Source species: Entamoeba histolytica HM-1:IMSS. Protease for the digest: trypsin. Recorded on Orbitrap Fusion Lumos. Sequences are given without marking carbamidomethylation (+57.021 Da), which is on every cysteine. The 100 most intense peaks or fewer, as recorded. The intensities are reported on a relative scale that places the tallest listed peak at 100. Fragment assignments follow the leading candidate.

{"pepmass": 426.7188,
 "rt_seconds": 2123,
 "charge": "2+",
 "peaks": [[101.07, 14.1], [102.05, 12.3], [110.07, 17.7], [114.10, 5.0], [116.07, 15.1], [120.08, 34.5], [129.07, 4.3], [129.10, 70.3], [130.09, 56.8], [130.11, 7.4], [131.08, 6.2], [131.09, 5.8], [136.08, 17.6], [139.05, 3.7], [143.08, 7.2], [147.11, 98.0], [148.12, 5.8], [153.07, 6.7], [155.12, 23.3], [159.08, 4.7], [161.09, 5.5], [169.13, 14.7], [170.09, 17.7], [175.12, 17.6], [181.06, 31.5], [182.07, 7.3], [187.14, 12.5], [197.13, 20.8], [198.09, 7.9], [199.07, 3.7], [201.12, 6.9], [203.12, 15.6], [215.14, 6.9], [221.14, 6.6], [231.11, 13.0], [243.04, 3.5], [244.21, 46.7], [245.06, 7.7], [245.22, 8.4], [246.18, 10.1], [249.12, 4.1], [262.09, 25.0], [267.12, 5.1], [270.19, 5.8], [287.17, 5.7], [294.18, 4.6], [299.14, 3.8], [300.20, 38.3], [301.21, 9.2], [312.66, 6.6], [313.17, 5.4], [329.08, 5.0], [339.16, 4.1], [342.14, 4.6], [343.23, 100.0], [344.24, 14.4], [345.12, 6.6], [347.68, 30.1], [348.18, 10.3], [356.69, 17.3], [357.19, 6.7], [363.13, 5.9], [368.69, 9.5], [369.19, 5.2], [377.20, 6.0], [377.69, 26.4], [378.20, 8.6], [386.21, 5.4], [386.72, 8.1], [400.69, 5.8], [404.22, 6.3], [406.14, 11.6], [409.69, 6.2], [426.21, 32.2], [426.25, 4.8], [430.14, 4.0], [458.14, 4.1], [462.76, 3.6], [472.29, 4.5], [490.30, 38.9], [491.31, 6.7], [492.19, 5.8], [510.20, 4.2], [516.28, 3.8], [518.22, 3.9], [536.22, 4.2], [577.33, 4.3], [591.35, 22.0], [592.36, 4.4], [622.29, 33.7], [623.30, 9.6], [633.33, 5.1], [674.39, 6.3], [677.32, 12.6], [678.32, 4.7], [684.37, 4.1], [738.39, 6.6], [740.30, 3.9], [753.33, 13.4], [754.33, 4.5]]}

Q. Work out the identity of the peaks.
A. [(147.11, "y1"), (246.18, "y2"), (343.23, "y3"), (490.30, "y4"), (591.35, "y5"), (738.39, "y6"), (262.09, "b2"), (363.13, "b3"), (510.20, "b4"), (129.10, "y1-H2O"), (130.09, "y1-NH3"), (287.17, "y5-H2O²⁺"), (674.39, "y6-CH4SO"), (198.09, "b2-CH4SO"), (245.06, "b2-NH3"), (299.14, "b3-CH4SO"), (345.12, "b3-H2O"), (492.19, "b4-H2O"), (120.08, "immonium F"), (130.11, "y1-H2O+i"), (131.09, "y1-NH3+i"), (148.12, "y1+i"), (344.24, "y3+i"), (491.31, "y4+i"), (592.36, "y5+i")]

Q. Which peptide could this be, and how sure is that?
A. NM[+15.9949]TFPVK, probability 0.99

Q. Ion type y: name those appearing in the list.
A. y1, y2, y3, y4, y5 and y6.

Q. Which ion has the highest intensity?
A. m/z 343.23 is y3: the last 3 residues (PVK), charge 1+.